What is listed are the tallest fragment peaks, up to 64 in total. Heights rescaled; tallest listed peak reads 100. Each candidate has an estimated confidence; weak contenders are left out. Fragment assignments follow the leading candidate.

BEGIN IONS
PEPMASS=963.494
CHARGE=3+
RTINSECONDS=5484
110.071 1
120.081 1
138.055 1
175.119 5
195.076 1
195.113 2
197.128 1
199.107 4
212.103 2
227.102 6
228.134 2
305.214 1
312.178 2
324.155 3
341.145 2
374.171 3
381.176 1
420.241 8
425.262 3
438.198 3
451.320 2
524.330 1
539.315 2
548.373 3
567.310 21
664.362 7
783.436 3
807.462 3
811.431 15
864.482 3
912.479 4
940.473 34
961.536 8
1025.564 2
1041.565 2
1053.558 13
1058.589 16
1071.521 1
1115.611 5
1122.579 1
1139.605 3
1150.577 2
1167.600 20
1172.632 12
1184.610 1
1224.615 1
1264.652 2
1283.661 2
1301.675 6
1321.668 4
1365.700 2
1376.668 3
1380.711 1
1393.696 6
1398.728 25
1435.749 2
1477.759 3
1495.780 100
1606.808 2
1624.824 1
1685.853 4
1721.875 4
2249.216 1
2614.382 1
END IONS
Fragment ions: 110.071: H immonium, 120.081: F immonium, 175.119: y1, 195.113: internal-PP, 199.107: internal-PE-CO, 212.103: internal-NP, 227.102: internal-PE, 228.134: internal-LN, 305.214: tag ion, 312.178: y2, 324.155: internal-PEP, 341.145: internal-NPE, 374.171: internal-PFE, 381.176: internal-PPEG, 420.241: b1, 425.262: y3, 438.198: internal-NPEP, 524.330: y4, 539.315: a2, 567.310: b2, 664.362: b3, 783.436: a4, 807.462: y6, 811.431: b4, 864.482: y7, 912.479: a5, 940.473: b5, 961.536: y8, 1025.564: a6, 1041.565: y9-NH3, 1053.558: b6, 1058.589: y9, 1115.611: y10, 1139.605: a7, 1150.577: b7-NH3, 1167.600: b7, 1172.632: y11, 1264.652: b8, 1283.661: y12-H2O, 1301.675: y12, 1365.700: a9, 1376.668: b9-NH3, 1380.711: y13-H2O, 1393.696: b9, 1398.728: y13, 1477.759: y14-H2O, 1495.780: y14, 1606.808: y15-H2O, 1624.824: y15, 1721.875: y16
Top candidate: [TMTpro]-DFPFELNPEPPEGGPPGPWVLHR (almost certain)
Modified residues: a TMTpro tag on the N-terminus; Elemental formula: C130[13C]7H195N31[15N]2O36; Theoretical neutral mass: 2887.4618 Da; Cleavages seen: 21 of 22; Precursor neutral mass: 2887.460 Da; Stretches of unproven order: P18-W19

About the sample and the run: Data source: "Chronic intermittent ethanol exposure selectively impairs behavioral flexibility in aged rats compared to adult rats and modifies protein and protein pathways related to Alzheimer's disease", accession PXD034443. The biological source of the sample is Rattus norvegicus. Sample conditions: material: hippocampus; time: aged (70 weeks old at start); tmt mix: ethanol gavage and water gavage rats; fraction: 24. Enzyme: trypsin. MS/MS acquired on Q Exactive HF.